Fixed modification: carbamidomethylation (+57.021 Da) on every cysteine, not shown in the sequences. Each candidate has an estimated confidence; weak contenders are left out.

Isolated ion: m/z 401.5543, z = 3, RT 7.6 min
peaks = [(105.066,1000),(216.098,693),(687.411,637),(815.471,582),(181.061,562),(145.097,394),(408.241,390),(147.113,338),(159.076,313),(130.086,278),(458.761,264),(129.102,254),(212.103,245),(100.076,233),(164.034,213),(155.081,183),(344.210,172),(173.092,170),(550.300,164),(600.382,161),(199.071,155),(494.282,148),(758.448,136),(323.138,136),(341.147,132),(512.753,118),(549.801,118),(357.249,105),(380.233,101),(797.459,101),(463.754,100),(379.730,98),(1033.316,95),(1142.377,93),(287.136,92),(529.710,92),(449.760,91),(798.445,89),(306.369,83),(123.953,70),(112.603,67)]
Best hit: SQATGASSRPIK [confident, 99%]
Modified residues: none
Molecular formula: C49H87N17O18
Explained intensity: 63%
Bonds covered: 8 of 11
Protein: Serotransferrin (LOC106599563, A0A1S3R1U4)
Position in protein: 330-341
Order taken from the database: S1-Q2, S8-R9, P10-I11
Ions assigned:
129.102 → y1-H2O
130.086 → y1-NH3
145.097 → internal AT-CO
147.113 → y1
155.081 → internal AT-H2O
159.076 → internal TG
173.092 → internal AT
199.071 → b2-NH3
216.098 → b2
287.136 → b3
344.210 → y6++
357.249 → y3
379.730 → y7++
408.241 → y8++
449.760 → y9-H2O++
458.761 → y9++
494.282 → y10++
549.801 → y11-NH3++
600.382 → y5
687.411 → y6
758.448 → y7
797.459 → y8-H2O
798.445 → y8-NH3
815.471 → y8

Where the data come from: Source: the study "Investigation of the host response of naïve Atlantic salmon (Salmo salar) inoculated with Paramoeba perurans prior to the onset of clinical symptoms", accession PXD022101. The sample material stems from Salmo salar. Conditions of this sample: material: blood serum. Proteolysis: trypsin. MS2 spectra: HCD, acquired on Q Exactive.